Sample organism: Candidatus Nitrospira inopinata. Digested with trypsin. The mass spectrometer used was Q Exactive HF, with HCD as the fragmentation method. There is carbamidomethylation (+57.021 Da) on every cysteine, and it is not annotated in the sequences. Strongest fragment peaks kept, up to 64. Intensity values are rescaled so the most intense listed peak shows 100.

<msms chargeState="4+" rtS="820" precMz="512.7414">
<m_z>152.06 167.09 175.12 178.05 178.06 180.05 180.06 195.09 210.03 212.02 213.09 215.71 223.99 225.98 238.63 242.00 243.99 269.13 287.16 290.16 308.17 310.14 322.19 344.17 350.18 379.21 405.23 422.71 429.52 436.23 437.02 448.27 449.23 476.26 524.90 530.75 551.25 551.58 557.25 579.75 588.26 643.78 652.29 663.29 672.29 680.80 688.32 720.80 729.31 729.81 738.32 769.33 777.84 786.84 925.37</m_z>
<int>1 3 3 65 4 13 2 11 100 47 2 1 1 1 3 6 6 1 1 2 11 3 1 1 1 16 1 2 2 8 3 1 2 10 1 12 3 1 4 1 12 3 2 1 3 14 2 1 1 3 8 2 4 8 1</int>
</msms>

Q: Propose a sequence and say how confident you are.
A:
* GHLAPPDGQDSERHDNFR	99%

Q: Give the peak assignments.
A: a2+ (167.09) | y1+ (175.12) | b2+ (195.09) | b5++ (238.63) | b6++ (287.16) | b3-H2O+ (290.16) | b3+ (308.17) | int. PPD (310.14) | y2+ (322.19) | b4+ (379.21) | y6++ (422.71) | y3+ (436.23) | a5+ (448.27) | b5+ (476.26) | y13+++ (524.90) | y8++ (530.75) | y4+ (551.25) | y14+++ (557.25) | y9-NH3++ (579.75) | y9++ (588.26) | y10-NH3++ (643.78) | y10++ (652.29) | y5+ (688.32) | y12-H2O++ (729.31) | y12-NH3++ (729.81) | y12++ (738.32) | y13-H2O++ (777.84) | y13++ (786.84)

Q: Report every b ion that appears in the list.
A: b2, b3, b4, b5 and b6.

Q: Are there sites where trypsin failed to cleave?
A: The number of missed sites is 1: after R13.

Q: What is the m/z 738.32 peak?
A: m/z 738.32 is y12++: the last 12 residues (DGQDSERHDNFR), charge 2+.